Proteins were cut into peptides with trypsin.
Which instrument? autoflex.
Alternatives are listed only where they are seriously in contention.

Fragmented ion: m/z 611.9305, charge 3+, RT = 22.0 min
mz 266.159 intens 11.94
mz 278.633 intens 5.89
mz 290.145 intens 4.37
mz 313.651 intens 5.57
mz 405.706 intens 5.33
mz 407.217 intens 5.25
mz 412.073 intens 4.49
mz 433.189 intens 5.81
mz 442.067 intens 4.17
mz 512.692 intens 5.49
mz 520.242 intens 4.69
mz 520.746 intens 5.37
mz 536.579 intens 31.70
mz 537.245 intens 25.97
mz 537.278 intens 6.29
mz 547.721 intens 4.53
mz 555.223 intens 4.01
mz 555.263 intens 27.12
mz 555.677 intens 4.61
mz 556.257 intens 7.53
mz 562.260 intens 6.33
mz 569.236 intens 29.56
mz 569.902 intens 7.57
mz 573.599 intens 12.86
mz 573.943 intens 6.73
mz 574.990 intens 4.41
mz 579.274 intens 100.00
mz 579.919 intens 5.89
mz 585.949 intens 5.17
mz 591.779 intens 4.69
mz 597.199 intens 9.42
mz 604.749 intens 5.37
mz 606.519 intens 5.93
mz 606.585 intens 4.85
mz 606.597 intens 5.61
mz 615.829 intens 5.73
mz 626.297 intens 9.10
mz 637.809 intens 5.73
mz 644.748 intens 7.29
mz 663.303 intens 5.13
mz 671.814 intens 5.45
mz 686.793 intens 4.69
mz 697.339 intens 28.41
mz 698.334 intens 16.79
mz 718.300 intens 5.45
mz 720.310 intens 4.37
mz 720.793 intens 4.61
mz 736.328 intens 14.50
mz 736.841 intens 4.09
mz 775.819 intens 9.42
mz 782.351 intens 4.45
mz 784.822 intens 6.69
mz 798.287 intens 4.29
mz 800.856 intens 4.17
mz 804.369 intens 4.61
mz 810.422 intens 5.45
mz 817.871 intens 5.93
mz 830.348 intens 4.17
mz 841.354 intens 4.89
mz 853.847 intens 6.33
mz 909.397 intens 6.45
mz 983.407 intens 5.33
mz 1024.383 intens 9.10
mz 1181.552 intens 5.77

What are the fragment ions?
y2 290.145
y4 555.263
y5 626.297
y5^2 313.651
y6 697.339
y7 810.422
y12^2 720.310
y13^2 784.822
b2 266.159
b8 1024.383
b8^2 512.692
b9^2 569.236
b10^2 604.749
b14^2 830.348
y4-H2O 537.245
y10-H3PO4^2 562.260
y13-H2O^2 775.819
y14-H3PO4^2 804.369
b9-H3PO4^2 520.242
b11-H3PO4 1181.552
precursor-H3PO4^3 579.274
internal-ES[Phospho]D 412.073
b9-H3PO4^2 13C 520.746

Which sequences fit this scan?
#1 KHEAFES[Phospho]DLAAHQDR	firm, 99%

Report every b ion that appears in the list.
b2, b8, b9, b10 and b14.

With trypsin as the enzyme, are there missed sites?
The missed-cleavage count is 1, with no cut after K1.